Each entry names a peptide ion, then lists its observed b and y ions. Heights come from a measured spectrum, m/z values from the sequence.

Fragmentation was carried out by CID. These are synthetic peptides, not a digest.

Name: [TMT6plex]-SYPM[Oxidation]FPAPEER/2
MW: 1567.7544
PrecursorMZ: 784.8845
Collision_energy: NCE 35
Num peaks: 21
301.15 2 y5 2+
304.16 81 y2
317.20 34 b1
480.27 100 b2
496.73 2 y8 2+
530.26 21 y4
545.26 5 y9 2+
577.32 2 b3
601.29 7 y5
626.79 4 y10 2+
698.35 57 y6
724.35 22 b4
845.42 26 y7
871.42 32 b5
968.47 7 b6
992.45 2 y8
1039.51 37 b7
1089.50 75 y9
1252.57 12 y10
1265.61 44 b9
1394.65 16 b10

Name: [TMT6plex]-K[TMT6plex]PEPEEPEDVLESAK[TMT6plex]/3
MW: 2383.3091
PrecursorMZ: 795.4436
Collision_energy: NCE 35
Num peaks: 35
294.22 2 b1 2+
376.28 15 y1
407.27 28 b3 2+
447.31 15 y2
455.79 2 b4 2+
520.31 24 b5 2+
534.34 45 y3
584.83 48 b6 2+
587.43 23 b1
608.83 11 y9 2+
633.36 7 b7 2+
663.39 45 y4
673.36 1 y10 2+
684.48 2 b2
697.88 18 b8 2+
755.40 100 b9 2+
776.47 44 y5
804.93 31 b10 2+
813.52 11 b3
861.47 58 b11 2+
875.54 30 y6
899.45 3 y14 2+
925.99 35 b12 2+
969.51 21 b13 2+
990.57 9 y7
1005.03 9 b14 2+
1039.62 7 b5
1119.61 3 y8
1168.66 25 b6
1216.66 23 y9
1345.70 4 y10
1509.78 2 b9
1571.80 8 y12
1608.85 1 b10
1797.90 3 y14

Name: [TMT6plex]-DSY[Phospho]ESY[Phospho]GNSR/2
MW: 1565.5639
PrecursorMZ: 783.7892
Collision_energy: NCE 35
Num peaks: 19
262.15 21 y2
345.20 94 b1
376.19 43 y3
432.23 20 b2
433.22 35 y4
568.18 3 y8 2+
611.69 15 y9 2+
675.26 29 b3
676.25 57 y5
763.28 100 y6
804.30 68 b4
891.33 17 b5
892.32 23 y7
1134.36 19 b6
1135.35 19 y8
1191.38 17 b7
1222.38 99 y9
1305.43 28 b8
1392.46 26 b9

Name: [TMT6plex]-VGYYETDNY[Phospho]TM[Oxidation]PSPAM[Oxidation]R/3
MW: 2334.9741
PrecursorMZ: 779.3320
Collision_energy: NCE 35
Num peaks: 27
322.15 1 y2
337.67 15 y6 2+
411.19 7 y7 2+
461.71 5 y8 2+
490.24 35 y4
549.32 5 b3
577.28 9 y5
583.22 4 y9 2+
640.25 9 y10 2+
674.33 100 y6
697.76 8 y11 2+
712.39 9 b4
748.28 28 y12 2+
821.36 12 y7
841.43 18 b5
894.34 1 y14 2+
922.41 14 y8
942.48 7 b6
975.87 3 y15 2+
1004.38 3 y16 2+
1057.50 11 b7
1165.44 3 y9
1171.55 5 b8
1279.48 1 y10
1414.58 16 b9
1515.62 4 b10
1662.66 7 b11

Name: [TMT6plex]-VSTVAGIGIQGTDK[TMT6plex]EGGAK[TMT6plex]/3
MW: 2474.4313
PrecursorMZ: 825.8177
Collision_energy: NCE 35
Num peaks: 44
329.24 12 b1
376.28 9 y1
416.27 8 b2
447.31 3 y2
504.33 5 y3
517.32 15 b3
524.33 100 y6 2+
561.36 29 y4
581.85 8 y7 2+
616.39 25 b4
632.37 4 y8 2+
660.88 17 y9 2+
687.42 24 b5
690.40 13 y5
724.91 9 y10 2+
744.45 26 b6
781.45 10 y11 2+
809.96 47 y12 2+
857.53 25 b7
866.50 6 y13 2+
893.53 14 b14 2+
895.01 48 y14 2+
914.55 18 b8
930.53 56 y15 2+
958.05 27 b15 2+
980.07 17 y16 2+
986.56 6 b16 2+
1015.07 5 b17 2+
1027.63 13 b9
1030.59 16 y17 2+
1047.66 13 y6
1050.59 15 b18 2+
1074.11 56 y18 2+
1155.69 6 b10
1162.68 13 y7
1212.71 2 b11
1263.73 3 y8
1313.76 2 b12
1320.75 10 y9
1428.79 22 b13
1448.81 2 y10
1561.90 1 y11
1618.92 4 y12
1789.02 1 y14

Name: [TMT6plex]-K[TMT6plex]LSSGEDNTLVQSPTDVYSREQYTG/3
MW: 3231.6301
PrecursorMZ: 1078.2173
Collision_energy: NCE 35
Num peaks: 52
377.18 2 y6 2+
394.28 2 b3 2+
466.30 2 b5 2+
468.21 1 y4
530.82 3 b6 2+
587.43 12 b1
588.34 29 b7 2+
597.25 2 y5
645.36 12 b8 2+
659.80 4 y11 2+
695.88 15 b9 2+
700.51 8 b2
708.33 3 y12 2+
752.42 21 b10 2+
753.35 20 y6
787.54 10 b3
801.96 26 b11 2+
815.87 4 y14 2+
840.38 10 y7
865.99 24 b12 2+
874.58 9 b4
909.50 20 b13 2+
931.60 9 b5
958.03 8 b14 2+
972.47 5 y17 2+
1003.45 100 y8
1008.55 10 b15 2+
1029.49 8 y18 2+
1060.64 47 b6
1066.07 2 b16 2+
1102.52 10 y9
1115.60 8 b17 2+
1151.53 3 y20 2+
1175.67 6 b7
1197.13 3 b18 2+
1217.54 3 y10
1223.55 2 y22 2+
1240.65 2 b19 2+
1289.71 3 b8
1318.59 4 y11
1323.61 4 y24 2+
1383.22 3 b21 2+
1390.76 3 b9
1415.64 25 y12
1447.25 5 b22 2+
1502.68 13 y13
1503.84 15 b10
1528.78 2 b23 2+
1602.91 6 b11
1630.73 4 y14
1729.80 3 y15
1730.97 7 b12

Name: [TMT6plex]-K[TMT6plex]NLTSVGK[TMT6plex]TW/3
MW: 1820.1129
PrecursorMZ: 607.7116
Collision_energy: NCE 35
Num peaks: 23
294.22 10 b1 2+
306.14 7 y2
351.24 53 b2 2+
407.78 70 b3 2+
458.31 93 b4 2+
501.82 67 b5 2+
551.36 33 b6 2+
579.87 27 b7 2+
587.43 30 b1
663.40 17 y3
701.47 7 b2
720.42 100 y4
758.49 17 b8 2+
809.02 7 b9 2+
814.56 13 b3
819.49 30 y5
906.52 53 y6
915.60 7 b4
1002.63 7 b5
1007.57 37 y7
1101.70 7 b6
1120.66 7 y8
1234.70 7 y9

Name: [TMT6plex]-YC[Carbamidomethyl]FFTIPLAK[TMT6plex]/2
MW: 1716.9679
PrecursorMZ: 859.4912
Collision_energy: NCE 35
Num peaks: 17
376.28 13 y1
393.23 7 b1
447.31 13 y2
553.26 11 b2
560.40 3 y3
657.45 100 y4
700.33 13 b3
770.53 13 y5
847.40 9 b4
871.58 11 y6
948.45 33 b5
1018.65 14 y7
1061.53 39 b6
1165.72 8 y8
1271.67 4 b8
1325.75 8 y9
1342.71 4 b9

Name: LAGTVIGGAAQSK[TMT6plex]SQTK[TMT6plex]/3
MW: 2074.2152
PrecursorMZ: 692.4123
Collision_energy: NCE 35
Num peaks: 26
343.20 3 b4
376.28 9 y1
442.27 13 b5
477.32 25 y2
525.34 9 y5 2+
555.35 13 b6
568.86 17 y6 2+
605.38 6 y3
612.37 6 b7
632.88 14 y7 2+
668.40 20 y8 2+
669.39 19 b8
703.92 8 y9 2+
732.43 29 y10 2+
735.93 7 b14 2+
740.43 5 b9
760.94 100 y11 2+
799.96 24 b15 2+
811.47 4 b10
817.49 71 y12 2+
850.48 9 b16 2+
867.02 15 y13 2+
917.54 2 y14 2+
939.53 4 b11
946.05 7 y15 2+
1026.56 3 b12